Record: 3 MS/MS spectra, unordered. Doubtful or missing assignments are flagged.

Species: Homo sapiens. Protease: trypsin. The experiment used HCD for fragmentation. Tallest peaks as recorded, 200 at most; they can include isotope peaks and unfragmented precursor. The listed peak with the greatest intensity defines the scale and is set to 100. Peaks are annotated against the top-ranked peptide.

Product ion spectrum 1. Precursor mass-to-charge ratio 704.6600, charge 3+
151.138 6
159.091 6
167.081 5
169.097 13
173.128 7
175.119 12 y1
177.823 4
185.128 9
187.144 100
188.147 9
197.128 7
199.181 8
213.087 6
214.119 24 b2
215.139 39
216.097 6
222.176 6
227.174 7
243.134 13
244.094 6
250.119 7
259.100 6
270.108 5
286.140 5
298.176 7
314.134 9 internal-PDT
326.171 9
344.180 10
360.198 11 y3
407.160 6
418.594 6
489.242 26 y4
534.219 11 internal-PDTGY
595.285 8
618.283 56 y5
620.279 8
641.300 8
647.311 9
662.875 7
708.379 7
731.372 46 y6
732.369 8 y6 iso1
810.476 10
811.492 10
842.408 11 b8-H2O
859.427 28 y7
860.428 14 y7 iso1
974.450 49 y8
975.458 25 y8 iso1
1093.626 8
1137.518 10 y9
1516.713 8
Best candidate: VNPDTGYIN(deam)YDQLEENAR
Posterior probability: 60%
Also possible: VNPDTGYINYDQLEENAR picked at isotope +1 (35%)

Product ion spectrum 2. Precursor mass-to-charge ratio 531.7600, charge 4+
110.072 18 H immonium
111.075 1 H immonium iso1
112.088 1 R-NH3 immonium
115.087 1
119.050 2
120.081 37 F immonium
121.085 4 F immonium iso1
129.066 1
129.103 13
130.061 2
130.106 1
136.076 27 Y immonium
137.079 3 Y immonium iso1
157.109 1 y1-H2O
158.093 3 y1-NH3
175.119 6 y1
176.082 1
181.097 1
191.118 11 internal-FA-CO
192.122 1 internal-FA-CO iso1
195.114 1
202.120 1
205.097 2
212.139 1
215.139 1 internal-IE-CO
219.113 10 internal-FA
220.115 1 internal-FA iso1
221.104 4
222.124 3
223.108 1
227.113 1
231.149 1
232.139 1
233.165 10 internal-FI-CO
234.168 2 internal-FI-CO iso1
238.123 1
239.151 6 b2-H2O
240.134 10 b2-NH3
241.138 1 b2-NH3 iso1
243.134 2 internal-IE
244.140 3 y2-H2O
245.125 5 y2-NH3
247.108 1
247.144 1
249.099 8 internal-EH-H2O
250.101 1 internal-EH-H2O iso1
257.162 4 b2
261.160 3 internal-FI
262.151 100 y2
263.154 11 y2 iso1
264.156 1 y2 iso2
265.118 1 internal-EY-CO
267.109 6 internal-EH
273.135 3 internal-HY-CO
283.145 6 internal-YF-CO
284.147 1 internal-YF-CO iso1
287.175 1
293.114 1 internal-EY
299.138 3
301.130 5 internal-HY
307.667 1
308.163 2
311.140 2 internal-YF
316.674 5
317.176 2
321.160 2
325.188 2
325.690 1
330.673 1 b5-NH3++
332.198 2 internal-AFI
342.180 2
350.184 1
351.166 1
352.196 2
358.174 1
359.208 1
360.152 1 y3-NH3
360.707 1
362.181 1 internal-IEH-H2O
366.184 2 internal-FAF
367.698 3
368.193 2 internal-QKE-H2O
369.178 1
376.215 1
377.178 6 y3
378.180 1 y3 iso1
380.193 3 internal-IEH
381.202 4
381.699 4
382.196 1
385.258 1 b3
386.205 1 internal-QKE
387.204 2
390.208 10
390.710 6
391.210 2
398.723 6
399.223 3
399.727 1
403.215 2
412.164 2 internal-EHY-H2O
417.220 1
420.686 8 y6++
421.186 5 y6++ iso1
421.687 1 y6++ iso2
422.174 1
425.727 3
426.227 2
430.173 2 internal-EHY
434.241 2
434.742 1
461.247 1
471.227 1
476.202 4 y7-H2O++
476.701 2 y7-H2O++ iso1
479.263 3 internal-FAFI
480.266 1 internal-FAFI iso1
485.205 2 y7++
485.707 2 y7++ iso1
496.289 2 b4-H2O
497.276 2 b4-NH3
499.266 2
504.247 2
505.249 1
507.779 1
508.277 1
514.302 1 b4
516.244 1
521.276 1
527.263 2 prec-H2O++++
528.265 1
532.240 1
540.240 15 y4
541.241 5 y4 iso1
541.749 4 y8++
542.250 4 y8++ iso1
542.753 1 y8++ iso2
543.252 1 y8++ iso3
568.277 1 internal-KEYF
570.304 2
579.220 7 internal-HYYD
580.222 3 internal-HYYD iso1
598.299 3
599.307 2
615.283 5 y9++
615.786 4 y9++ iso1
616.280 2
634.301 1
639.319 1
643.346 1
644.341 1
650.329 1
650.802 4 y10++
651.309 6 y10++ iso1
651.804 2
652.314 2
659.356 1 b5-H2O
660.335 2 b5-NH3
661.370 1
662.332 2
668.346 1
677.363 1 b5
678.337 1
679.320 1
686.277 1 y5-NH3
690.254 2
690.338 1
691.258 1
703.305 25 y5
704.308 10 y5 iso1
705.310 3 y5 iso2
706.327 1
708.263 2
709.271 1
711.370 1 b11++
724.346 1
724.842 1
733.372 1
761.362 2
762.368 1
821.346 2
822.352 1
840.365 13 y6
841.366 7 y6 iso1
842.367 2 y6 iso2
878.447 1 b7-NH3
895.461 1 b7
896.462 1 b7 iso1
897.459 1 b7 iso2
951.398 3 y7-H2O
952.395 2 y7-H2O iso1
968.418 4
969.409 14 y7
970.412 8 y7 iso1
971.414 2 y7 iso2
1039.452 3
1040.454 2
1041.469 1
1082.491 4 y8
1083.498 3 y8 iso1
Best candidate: KQKEYFAFIEHYYDSR
Posterior probability: 99%
Also possible: n/a

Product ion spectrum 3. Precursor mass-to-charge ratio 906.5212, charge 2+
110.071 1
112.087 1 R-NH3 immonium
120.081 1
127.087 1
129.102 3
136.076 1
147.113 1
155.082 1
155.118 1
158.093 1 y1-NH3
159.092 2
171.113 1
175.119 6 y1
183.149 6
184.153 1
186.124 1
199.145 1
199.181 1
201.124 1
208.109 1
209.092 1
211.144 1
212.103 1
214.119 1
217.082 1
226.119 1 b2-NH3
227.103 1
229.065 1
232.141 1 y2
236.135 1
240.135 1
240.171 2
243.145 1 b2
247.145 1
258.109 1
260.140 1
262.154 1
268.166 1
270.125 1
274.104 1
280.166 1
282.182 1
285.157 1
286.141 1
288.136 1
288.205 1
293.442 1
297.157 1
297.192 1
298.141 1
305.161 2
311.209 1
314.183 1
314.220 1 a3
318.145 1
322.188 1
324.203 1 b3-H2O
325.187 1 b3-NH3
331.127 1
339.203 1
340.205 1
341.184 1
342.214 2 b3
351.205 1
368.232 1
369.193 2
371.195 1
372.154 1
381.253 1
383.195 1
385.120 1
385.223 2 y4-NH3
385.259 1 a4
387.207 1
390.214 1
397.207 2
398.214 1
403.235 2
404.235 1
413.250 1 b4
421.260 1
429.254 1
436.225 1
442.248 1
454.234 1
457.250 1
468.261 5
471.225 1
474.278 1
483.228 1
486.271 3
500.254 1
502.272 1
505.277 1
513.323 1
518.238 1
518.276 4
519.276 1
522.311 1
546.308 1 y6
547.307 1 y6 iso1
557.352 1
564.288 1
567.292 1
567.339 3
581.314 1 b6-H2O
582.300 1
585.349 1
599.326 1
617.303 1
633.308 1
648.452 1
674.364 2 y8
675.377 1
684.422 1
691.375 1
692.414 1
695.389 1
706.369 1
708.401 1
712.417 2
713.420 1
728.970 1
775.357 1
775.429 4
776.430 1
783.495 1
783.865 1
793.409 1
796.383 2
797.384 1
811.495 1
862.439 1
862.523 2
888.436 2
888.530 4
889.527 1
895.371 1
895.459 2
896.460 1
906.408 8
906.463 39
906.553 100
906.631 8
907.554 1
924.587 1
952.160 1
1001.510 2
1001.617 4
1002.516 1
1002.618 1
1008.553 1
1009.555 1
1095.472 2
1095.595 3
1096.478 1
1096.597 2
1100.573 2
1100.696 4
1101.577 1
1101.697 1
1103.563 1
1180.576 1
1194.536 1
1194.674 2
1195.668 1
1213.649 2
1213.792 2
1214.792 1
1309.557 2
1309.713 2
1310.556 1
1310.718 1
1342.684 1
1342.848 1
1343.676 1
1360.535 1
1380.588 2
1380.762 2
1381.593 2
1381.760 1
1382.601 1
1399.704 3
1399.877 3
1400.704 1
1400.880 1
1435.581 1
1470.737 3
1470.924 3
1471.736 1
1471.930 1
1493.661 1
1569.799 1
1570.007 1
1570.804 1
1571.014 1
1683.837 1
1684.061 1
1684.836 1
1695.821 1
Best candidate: KNVAGEIVLITGAGSGLGR
Posterior probability: 90%
Also possible: n/a